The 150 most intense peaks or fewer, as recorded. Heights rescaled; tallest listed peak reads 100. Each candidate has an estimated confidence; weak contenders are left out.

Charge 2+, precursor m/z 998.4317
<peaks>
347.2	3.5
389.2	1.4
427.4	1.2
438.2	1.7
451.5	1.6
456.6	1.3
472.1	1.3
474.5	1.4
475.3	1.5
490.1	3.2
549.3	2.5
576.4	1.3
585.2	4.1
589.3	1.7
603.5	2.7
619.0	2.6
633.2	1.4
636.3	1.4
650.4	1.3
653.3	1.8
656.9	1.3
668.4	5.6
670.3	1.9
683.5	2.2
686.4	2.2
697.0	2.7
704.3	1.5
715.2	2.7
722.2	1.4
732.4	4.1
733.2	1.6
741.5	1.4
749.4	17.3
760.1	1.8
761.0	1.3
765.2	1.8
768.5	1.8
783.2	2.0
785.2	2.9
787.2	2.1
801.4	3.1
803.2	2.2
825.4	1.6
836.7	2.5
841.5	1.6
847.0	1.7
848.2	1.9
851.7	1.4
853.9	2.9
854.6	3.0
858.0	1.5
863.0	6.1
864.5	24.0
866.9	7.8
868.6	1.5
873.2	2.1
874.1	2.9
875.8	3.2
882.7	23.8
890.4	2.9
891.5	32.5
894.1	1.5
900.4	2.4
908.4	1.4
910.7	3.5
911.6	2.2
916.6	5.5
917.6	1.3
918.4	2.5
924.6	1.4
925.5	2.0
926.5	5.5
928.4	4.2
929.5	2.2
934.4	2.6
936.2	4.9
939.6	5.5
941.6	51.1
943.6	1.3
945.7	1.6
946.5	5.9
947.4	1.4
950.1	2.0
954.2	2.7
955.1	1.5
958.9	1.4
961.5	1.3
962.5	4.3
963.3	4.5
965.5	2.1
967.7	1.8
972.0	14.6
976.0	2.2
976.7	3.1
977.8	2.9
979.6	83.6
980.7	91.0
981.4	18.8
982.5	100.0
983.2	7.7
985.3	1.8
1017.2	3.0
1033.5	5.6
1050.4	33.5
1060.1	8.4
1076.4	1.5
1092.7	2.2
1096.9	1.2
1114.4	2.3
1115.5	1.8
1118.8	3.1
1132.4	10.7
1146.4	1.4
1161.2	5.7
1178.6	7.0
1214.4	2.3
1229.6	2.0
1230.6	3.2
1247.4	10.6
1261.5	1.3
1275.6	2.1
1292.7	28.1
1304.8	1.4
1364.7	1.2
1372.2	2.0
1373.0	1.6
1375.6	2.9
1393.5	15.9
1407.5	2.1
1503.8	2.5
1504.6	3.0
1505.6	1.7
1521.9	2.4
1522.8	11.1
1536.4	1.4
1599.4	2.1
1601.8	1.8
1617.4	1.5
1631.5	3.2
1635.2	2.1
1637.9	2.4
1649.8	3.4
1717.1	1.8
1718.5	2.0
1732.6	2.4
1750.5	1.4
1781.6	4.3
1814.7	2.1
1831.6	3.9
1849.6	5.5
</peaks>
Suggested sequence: TIGSDETNQADDC[+57.0215]NQTVK
Conf.: almost certain
Mods: carbamidomethylation on C13
Source protein: Chromosome transmission fidelity protein 18 (CTF18, P49956)
Position in protein: 700-717
Protein's organism: Saccharomyces cerevisiae
Precursor neutral mass: 1994.849 Da
Fragment annotation: 347.2 y3 | 749.4 y6 | 864.5 y7 | 979.6 y8 | 1050.4 y9 | 1178.6 y10 | 1292.7 y11 | 1393.5 y12 | 1522.8 y13 | 863.0 y15²⁺ | 1781.6 y16 | 891.5 y16²⁺ | 946.5 b9 | 1132.4 b11 | 1247.4 b12 | 1407.5 b13 | 1649.8 b15 | 732.4 y6-NH3 | 962.5 y8-NH3 | 1033.5 y9-NH3 | 1275.6 y11-NH3 | 1375.6 y12-H2O | 882.7 y16-H2O²⁺ | 585.2 b6-H2O | 686.4 b7-H2O | 801.4 b8-NH3 | 928.4 b9-H2O | 1114.4 b11-H2O | 1230.6 b12-NH3 | 1732.6 b16-H2O | 918.4 a9 | 947.4 b9 iso1

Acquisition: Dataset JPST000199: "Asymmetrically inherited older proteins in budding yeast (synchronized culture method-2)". Taxonomy: Saccharomyces cerevisiae. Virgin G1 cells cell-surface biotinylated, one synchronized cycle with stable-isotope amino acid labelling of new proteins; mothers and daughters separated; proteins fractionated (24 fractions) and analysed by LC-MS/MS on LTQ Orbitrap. Experimental condition: run type: fraction series; material: daughter cells; time: one synchronized cell cycle from virgin G1 cells; fraction: 1. Protein cleavage by trypsin. MS instrument: LTQ Orbitrap. Expect fragment mass errors of up to 0.5 m/z.